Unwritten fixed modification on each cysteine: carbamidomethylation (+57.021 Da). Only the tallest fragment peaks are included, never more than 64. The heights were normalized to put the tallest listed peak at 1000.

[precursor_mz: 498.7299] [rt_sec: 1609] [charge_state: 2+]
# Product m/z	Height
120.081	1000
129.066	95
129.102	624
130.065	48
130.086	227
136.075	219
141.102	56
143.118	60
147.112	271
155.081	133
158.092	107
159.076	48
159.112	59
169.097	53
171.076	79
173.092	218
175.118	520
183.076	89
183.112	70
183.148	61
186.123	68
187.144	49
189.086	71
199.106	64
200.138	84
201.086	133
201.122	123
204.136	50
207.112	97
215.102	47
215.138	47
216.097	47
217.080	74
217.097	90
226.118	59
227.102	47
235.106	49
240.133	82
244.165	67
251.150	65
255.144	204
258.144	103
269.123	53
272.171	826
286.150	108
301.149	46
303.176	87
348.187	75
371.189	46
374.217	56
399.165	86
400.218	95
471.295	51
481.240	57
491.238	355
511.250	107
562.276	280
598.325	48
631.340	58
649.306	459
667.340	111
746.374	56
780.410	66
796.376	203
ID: EAFSAGMQR, 99%
PTMs: none
Molecular formula: C41H65N13O14S
Mass error: -4.2 ppm
Intensity explained: 40%
Bond coverage: 6 of 8
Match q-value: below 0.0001
Order taken from the database: E1-A2, G6-M7
Identified fragments: F immonium 120.08; y1-NH3+ 158.09; a2+ 173.09; y1+ 175.12; b2-H2O+ 183.08; b2+ 201.09; int SAG 216.10; y2-NH3+ 286.15; y2+ 303.18; y4+ 491.24; y5+ 562.28; y6+ 649.31; y7+ 796.38

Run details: Sample organism: Mus musculus. Sample details: material: male germ cells; fraction: fraction 1. Protein digestion was performed with trypsin. Acquired on Q Exactive HF with HCD.